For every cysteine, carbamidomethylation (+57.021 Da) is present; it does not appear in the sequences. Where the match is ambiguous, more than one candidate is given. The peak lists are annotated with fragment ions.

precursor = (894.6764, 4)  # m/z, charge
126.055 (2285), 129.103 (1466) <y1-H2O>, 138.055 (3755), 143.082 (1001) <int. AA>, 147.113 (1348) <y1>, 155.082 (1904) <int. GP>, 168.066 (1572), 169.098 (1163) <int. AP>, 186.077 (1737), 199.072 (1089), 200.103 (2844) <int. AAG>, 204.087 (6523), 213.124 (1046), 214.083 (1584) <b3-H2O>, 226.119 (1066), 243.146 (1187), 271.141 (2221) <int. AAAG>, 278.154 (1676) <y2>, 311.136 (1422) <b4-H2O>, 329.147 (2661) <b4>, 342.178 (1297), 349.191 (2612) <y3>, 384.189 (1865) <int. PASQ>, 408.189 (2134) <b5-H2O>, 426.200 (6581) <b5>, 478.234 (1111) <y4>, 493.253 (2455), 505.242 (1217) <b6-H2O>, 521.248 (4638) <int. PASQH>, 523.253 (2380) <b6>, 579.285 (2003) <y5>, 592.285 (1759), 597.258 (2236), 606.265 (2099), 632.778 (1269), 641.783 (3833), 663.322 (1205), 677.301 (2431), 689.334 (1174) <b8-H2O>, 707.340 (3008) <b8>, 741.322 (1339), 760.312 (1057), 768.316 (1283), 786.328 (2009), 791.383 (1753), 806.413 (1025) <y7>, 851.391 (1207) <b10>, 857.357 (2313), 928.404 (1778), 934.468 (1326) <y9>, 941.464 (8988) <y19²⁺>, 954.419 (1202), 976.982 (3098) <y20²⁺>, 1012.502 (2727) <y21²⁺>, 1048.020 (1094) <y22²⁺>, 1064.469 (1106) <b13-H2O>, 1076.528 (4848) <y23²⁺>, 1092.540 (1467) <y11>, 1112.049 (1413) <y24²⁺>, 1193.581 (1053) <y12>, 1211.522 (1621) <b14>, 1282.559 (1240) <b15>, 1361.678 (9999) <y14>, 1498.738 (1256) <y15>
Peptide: SSGPPPPSGSSGSEAAAGAAAPASQHPATGTGAVQTEAMK (prob. 0.99)
Mods: none
Theoretical neutral mass: 3574.6594 Da
Cleavages seen: 24 of 39
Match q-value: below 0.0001
Observed mass: 3574.676 Da

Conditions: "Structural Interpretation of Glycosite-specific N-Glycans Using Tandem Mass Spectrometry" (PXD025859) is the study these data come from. Enzyme used for proteolysis: trypsin. The spectra come from Orbitrap Fusion Lumos, and fragmentation was by HCD.